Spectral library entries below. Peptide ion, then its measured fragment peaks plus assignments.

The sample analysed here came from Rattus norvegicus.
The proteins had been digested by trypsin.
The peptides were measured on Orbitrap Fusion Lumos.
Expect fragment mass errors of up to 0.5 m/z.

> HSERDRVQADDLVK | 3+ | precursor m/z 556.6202
- 301.35, 5.5%
- 359.40, 14.2% y3
- 435.43, 3.8%
- 437.22, 6.3%
- 437.82, 5.5%
- 467.45, 3.6%
- 474.36, 9.4% y4
- 497.05, 5.7%
- 508.75, 5.4%
- 518.09, 5.7%
- 520.22, 4.9%
- 522.56, 10.8% y9^2+
- 523.84, 22.7%
- 524.55, 9.5%
- 525.53, 4.6%
- 527.43, 9.3%
- 530.14, 4.6%
- 531.11, 3.7%
- 533.26, 5.2%
- 534.05, 5.1%
- 535.10, 7.8%
- 536.70, 6.3%
- 537.96, 12.5%
- 539.05, 18.0%
- 539.87, 5.8%
- 540.66, 4.3%
- 541.54, 5.3%
- 542.64, 7.3%
- 543.58, 3.9%
- 544.64, 37.1%
- 545.58, 19.1%
- 547.14, 21.0%
- 548.14, 11.3%
- 549.04, 7.1%
- 550.39, 21.1%
- 551.08, 17.6% p-H2O^3+
- 588.98, 4.1%
- 598.05, 29.7% b10^2+
- 601.51, 3.8%
- 625.43, 7.6% b5
- 634.53, 5.5%
- 636.99, 3.9%
- 646.62, 10.8% b11-H2O^2+
- 647.58, 4.9%
- 654.61, 4.1%
- 655.59, 81.7% b11^2+
- 656.48, 10.1%
- 657.53, 6.0%
- 658.19, 9.1% y11^2+
- 659.45, 4.3%
- 660.80, 10.6%
- 687.06, 6.0%
- 703.52, 6.9%
- 712.12, 59.5% b12^2+
- 713.04, 11.8%
- 747.64, 21.3%
- 748.44, 5.4%
- 752.73, 7.5%
- 753.63, 3.9%
- 761.66, 100.0% b13^2+
- 762.48, 18.8%
- 763.26, 3.6%
- 770.36, 6.7%
- 771.09, 5.8%
Match confidence: almost certain

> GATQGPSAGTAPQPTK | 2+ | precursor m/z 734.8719
- 473.20, 9.0% y4
- 505.27, 14.4%
- 570.46, 9.5% y5
- 610.53, 8.6%
- 611.35, 7.3%
- 619.51, 13.3%
- 620.64, 9.0%
- 632.39, 7.7%
- 634.38, 20.5%
- 639.42, 13.7%
- 643.51, 8.0%
- 668.65, 8.2%
- 670.05, 13.4%
- 671.14, 12.4%
- 676.71, 17.6%
- 677.89, 11.4%
- 680.99, 7.9%
- 682.30, 10.6%
- 683.48, 7.8%
- 684.59, 13.2%
- 685.56, 53.9%
- 686.38, 62.1%
- 687.07, 37.8%
- 689.61, 8.6%
- 690.41, 10.4%
- 691.37, 11.3%
- 692.19, 13.9%
- 695.14, 7.5%
- 696.04, 15.8%
- 697.60, 13.1%
- 699.32, 15.4%
- 701.03, 17.8%
- 702.26, 48.7%
- 703.19, 39.0%
- 704.09, 7.5%
- 705.02, 12.9%
- 706.89, 12.9%
- 707.92, 17.4%
- 709.34, 14.1% b9-H2O
- 710.61, 18.5%
- 711.39, 13.3%
- 712.39, 16.0%
- 713.43, 8.9%
- 714.24, 8.0%
- 716.46, 57.7%
- 717.38, 100.0%
- 718.29, 15.1%
- 719.63, 28.2%
- 722.34, 10.6%
- 723.11, 7.2%
- 724.08, 7.7%
- 725.59, 78.8% p-H2O^2+
- 726.50, 40.6%
- 760.61, 8.2%
- 798.01, 8.1%
- 799.44, 13.1% y8
- 802.84, 9.3%
- 838.24, 14.4%
- 876.48, 7.3%
- 878.73, 12.3%
- 1021.62, 7.2%
- 1054.72, 10.1% y11
- 1111.76, 9.0% y12
- 1124.69, 7.2% b13
Match confidence: almost certain